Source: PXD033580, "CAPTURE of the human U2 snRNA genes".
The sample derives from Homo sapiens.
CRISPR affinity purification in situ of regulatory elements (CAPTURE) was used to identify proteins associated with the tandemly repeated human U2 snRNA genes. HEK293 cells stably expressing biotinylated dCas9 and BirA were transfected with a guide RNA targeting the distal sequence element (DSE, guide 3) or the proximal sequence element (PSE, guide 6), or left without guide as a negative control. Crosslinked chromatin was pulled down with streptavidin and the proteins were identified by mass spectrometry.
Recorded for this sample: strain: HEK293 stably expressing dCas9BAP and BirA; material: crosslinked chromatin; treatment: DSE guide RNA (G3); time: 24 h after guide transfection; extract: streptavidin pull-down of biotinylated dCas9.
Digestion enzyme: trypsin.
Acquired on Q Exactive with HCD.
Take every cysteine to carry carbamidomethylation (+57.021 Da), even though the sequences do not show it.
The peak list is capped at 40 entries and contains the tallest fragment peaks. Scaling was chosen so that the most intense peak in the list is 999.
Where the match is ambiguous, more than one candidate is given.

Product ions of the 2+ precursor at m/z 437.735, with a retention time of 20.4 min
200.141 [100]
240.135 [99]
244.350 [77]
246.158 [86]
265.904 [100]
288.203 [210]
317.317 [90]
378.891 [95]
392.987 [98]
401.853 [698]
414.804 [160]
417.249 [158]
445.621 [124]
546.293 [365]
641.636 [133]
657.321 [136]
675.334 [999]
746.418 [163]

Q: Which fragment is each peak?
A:
675.334: y5+
546.293: y4+
288.203: y2+
417.249: y3+
657.321: y5-H2O+
200.141: b2+

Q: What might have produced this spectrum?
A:
* AKEEELR (prob. 90%)
* AKEELER (prob. 10%)
More than one sequence is compatible with the scan.